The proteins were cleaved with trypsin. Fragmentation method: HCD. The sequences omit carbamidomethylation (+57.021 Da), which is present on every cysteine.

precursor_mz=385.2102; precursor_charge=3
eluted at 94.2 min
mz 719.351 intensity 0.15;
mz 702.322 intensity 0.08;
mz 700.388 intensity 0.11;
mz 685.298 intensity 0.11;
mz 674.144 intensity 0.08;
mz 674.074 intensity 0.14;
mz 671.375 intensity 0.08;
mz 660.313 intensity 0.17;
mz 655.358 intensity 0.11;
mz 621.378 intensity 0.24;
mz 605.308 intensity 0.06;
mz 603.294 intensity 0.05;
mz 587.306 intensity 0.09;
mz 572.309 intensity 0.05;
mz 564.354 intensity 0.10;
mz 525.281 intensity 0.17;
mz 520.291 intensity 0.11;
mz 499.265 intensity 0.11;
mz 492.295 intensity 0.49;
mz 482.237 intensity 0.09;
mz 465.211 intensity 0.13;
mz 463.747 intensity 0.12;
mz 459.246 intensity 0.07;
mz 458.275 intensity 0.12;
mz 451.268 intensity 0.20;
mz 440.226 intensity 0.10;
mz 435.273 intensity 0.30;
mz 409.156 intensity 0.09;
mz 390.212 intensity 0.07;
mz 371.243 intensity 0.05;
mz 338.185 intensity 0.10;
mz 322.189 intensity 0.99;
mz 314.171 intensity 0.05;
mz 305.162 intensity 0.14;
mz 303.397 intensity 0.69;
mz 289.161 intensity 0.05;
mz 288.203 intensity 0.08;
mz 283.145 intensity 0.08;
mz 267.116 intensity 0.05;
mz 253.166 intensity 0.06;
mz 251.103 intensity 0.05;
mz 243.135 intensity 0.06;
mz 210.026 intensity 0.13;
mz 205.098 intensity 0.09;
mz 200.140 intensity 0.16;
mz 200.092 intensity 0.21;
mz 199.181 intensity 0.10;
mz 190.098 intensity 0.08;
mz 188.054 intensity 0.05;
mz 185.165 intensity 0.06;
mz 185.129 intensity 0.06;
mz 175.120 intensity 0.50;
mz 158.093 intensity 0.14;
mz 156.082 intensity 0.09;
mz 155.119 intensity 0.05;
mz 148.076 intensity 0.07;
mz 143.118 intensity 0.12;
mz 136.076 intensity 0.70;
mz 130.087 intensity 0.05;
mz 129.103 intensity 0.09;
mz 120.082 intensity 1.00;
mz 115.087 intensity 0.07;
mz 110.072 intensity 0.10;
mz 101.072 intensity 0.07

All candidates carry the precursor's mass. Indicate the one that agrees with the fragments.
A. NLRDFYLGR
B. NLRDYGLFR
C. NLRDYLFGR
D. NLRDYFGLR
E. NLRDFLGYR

Option B: NLRDYGLFR.

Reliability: confident, 99%
Interpreted peaks: imm F = 120.082, imm Y = 136.076, y1-NH3 = 158.093, y1 = 175.120, a2 = 200.140, y2-NH3 = 305.162, y2 = 322.189, y3 = 435.273, y7^2 = 463.747, b4-NH3 = 482.237, y4 = 492.295, b4 = 499.265, y8^2 = 520.291, y5 = 655.358, b6-NH3 = 702.322, b6 = 719.351